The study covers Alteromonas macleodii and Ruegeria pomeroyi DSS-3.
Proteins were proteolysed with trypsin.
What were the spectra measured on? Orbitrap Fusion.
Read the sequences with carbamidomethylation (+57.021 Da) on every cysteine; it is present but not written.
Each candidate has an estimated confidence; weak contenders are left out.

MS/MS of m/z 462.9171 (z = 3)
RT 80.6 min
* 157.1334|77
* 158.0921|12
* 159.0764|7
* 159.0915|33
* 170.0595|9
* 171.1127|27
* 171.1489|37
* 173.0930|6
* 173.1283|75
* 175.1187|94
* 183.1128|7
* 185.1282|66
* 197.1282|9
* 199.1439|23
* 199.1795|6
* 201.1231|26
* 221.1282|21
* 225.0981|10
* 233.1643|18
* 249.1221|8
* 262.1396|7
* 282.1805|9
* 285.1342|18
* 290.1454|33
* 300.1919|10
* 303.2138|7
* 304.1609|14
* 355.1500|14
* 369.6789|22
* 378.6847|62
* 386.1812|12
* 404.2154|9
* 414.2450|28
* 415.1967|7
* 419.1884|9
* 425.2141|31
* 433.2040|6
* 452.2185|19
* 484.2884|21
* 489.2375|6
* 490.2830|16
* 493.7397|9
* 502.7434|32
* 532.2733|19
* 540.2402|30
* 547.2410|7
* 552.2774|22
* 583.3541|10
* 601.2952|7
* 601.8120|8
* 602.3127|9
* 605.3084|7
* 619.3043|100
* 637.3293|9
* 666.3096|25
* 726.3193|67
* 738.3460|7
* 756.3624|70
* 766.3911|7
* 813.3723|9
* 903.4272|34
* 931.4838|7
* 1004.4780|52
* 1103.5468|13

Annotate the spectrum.
y1 +R (175.1187), y2 +D (290.1454), y3 +E (419.1884), y4 +I (532.2733), y5 +S (619.3043), y6 +H (756.3624), y6++ (378.6847), y7 +F (903.4272), y7++ (452.2185), y8 +T (1004.4780), y8++ (502.7434), y9 +V (1103.5468), y9++ (552.2774), y10++ +V (601.8120), y11++ +A (637.3293), b2 +LA (185.1282), y1-NH3 (158.0921), y5-H2O (601.2952), y6-H2O (738.3460), y6-H2O++ (369.6789), y8-H2O++ (493.7397), a2 (157.1334), AV internal (171.1127), VV-CO internal (171.1489), VT-CO internal (173.1283), VT-H2O internal (183.1128), VV internal (199.1439), VT internal (201.1231), TF-CO internal (221.1282), HS internal (225.0981), TF internal (249.1221), VVT-H2O internal (282.1805), FH internal (285.1342), VVT internal (300.1919), TFH internal (386.1812), y10++ isotope (602.3127)

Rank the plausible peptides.
LAVVTFHSIEDR
Probability correct: 99%

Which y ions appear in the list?
y1, y2, y3, y4, y5, y6, y7, y8, y9, y10 and y11.

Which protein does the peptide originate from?
Ribosomal RNA small subunit methyltransferase H (rsmH, Q5LU79, Ruegeria pomeroyi), residues 236 to 247.

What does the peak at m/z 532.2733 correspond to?
m/z 532.2733: y4, the last 4 residues (IEDR), charge 1+.

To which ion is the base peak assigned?
m/z 619.3043: y5, the last 5 residues (SIEDR), charge 1+.